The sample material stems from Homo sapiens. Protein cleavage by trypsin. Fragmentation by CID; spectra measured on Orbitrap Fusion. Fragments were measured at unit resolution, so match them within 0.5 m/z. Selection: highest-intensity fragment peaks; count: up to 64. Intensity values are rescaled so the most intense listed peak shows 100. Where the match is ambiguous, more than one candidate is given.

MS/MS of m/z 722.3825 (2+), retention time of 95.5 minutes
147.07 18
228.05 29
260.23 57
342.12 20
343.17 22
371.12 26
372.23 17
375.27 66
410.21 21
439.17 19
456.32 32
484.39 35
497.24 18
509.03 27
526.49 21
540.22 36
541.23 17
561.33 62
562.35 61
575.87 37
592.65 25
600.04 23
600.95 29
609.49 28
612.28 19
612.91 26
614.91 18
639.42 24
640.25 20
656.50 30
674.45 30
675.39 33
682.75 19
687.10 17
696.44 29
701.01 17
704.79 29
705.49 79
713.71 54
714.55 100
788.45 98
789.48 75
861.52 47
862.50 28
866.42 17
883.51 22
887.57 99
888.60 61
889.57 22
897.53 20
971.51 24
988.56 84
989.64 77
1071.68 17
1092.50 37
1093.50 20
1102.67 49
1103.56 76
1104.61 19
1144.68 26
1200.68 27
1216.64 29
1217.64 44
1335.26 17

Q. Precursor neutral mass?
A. It is 1442.750 Da, since (m/z − 1.00728) × 2 gives that value.

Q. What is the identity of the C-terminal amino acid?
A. Lysine, symbol K.

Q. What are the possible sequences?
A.
  GGLNNTVNIWDLK [99%]

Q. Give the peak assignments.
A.
* 147.07 = y1
* 228.05 = b3
* 260.23 = y2
* 342.12 = b4
* 375.27 = y3
* 439.17 = b5-NH3
* 456.32 = b5
* 561.33 = y4
* 600.04 = y10-H2O^2
* 639.42 = b7-NH3
* 674.45 = y5
* 713.71 = parent-H2O^2
* 788.45 = y6
* 866.42 = b9-NH3
* 883.51 = b9
* 887.57 = y7
* 888.60 = y7+i
* 988.56 = y8
* 1102.67 = y9
* 1216.64 = y10

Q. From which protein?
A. Protein NEDD1 (NEDD1, Q8NHV4), residues 95 to 107.

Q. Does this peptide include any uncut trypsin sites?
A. No.